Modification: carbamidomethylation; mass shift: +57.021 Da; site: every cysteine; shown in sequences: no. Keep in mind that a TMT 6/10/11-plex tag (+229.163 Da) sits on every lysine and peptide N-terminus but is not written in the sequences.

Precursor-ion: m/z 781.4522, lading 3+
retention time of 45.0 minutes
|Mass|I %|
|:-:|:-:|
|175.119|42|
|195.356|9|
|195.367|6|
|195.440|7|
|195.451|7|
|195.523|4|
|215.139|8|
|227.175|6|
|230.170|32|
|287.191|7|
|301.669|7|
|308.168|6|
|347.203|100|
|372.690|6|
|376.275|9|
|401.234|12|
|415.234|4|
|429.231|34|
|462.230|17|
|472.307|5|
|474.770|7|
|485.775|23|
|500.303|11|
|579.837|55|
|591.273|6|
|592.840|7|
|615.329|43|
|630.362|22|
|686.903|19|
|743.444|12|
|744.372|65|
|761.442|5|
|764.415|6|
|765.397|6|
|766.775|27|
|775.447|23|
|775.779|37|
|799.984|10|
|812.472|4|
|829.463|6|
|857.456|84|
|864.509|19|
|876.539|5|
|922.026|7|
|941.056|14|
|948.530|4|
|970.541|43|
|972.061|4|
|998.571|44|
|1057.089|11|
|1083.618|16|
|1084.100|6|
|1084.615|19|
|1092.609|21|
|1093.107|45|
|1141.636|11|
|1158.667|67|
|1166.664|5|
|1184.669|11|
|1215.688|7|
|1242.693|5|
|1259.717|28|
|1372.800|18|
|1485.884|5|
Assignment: GNVDEIILTPIKEDATR
Assignment confidence: 99%
Alternatives: none found
Mods: only the fixed ones
Elemental formula: C97[13C]8H178N24[15N]2O33
Theoretical neutral mass: 2341.3259 Da
Precursor mass error: +3.8 ppm
Share of listed intensity explained: 78%
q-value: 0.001
Taxon: Oceanidesulfovibrio marinus
Specificity: one end was not made by the enzyme
Stretches of unproven order: P10-I11, A15-T16
Peak assignments:
y3	347.20
b6	857.46
y8	1158.67
b5	744.37
y8^2	579.84
b14^2	998.57
b7	970.54
b4	615.33
y1	175.12
precursor-17^3	775.78
cleaved tag	230.17
y9	1259.72
precursor-18^3	775.45
y9^2	630.36
y10^2	686.90
y13^2	864.51
b16^2	1084.62
y10	1372.80
y4	462.23
b8	1083.62
b13^2	941.06
b2	401.23
y11^2	743.44
y8-17	1141.64
b3	500.30
b9	1184.67
y12^2	799.98
internal-LT	215.14
y6^2	474.77
b1	287.19
y14^2	922.03
y5	591.27
a6	829.46
internal-II	227.18
y9-17	1242.69
y11	1485.88
b9-18	1166.66
a3	472.31
b12^2	876.54
internal-PIKED	812.47
y6	948.53

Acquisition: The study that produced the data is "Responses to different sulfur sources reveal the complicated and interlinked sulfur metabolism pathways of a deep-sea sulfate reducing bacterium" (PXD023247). This sample is of Oceanidesulfovibrio marinus origin. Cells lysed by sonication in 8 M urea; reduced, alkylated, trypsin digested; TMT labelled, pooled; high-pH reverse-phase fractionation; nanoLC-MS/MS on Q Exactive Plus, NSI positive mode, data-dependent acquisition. Proteins were digested with trypsin. Measured on Q Exactive Plus (HCD).